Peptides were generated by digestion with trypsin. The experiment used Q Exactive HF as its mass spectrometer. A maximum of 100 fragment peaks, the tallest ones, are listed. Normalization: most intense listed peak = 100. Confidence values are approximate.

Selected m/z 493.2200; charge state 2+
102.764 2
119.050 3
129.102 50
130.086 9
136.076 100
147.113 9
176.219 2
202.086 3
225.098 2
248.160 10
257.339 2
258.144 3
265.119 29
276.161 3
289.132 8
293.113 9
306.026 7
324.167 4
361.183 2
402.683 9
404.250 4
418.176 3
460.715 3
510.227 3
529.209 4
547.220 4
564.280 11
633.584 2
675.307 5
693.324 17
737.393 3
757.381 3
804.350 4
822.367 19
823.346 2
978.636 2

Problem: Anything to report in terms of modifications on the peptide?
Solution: Yes. To report: carbamidomethylation on C4.

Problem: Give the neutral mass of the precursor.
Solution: Take the m/z, subtract 1.00728, multiply what remains by 2, and you get 984.425 Da.

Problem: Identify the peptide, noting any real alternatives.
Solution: YEEC[Carbamidomethyl]KEK
Estimated probability: 99%

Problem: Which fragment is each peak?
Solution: y1-H2O at 129.10 | y1-NH3 at 130.09 | imm Y at 136.08 | y1 at 147.11 | y2-H2O at 258.14 | a2 at 265.12 | C[Carbamidomethyl]K internal at 289.13 | b2 at 293.11 | y6-H2O++ at 402.68 | y3 at 404.25 | EC[Carbamidomethyl]K internal at 418.18 | EEC[Carbamidomethyl]K internal at 547.22 | y4 at 564.28 | y5-H2O at 675.31 | y5 at 693.32 | y6-H2O at 804.35 | y6 at 822.37

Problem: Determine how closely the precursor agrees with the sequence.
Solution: Calculation gives m/z 493.2184, hence an error of +3.2 ppm.

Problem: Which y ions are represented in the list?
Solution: y1, y3, y4, y5 and y6.

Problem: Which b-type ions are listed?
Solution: b2.